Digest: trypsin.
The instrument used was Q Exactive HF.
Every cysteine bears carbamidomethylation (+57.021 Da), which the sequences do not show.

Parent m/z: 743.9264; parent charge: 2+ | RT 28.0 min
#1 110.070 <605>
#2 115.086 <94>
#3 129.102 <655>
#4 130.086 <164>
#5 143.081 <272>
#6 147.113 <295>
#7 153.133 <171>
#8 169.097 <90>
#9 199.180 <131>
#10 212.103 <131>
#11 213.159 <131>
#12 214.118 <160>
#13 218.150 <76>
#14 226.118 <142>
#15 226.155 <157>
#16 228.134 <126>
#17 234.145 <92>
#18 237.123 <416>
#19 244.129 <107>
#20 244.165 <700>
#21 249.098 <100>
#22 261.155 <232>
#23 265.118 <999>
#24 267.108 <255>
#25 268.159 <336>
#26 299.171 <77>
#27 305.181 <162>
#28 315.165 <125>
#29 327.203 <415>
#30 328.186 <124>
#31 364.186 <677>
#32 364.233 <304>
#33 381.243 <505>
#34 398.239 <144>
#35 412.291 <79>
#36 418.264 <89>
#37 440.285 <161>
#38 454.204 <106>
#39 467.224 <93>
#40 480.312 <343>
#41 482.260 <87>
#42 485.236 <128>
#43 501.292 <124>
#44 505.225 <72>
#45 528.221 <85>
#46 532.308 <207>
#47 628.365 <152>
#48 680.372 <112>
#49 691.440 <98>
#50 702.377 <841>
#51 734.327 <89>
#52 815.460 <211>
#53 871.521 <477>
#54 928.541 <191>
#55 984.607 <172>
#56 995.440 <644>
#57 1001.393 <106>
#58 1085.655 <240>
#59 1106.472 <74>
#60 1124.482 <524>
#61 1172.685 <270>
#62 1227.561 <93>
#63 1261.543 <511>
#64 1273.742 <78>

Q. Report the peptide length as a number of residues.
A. The peptide has 15 residues.

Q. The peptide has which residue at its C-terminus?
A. That is lysine (K).

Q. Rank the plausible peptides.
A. AAATSTIKPTVTTPK (almost certain)

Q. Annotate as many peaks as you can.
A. 244.165: y2, 129.102: y1-18, 871.521: y8, 327.203: y3-18, 147.113: y1, 143.081: b2, 1172.685: y11, 1085.655: y10, 984.607: y9, 130.086: y1-17, 440.285: internal TIKP, 214.118: b3, 226.155: y2-18, 628.365: y6-18, 226.118: internal AAT-18, 485.236: b6-18, 315.165: b4, 328.186: y3-17, 244.129: internal AAT, 115.086: a2, 1273.742: y12
Looks chimeric with: IIHEGGFTQEDNK (2+, m/z 744.36): 261.155: y2, 364.233: b3, 505.225: y4, 734.327: y6, 995.440: y9, 1124.482: y10, 1227.561: b11, 1261.543: y11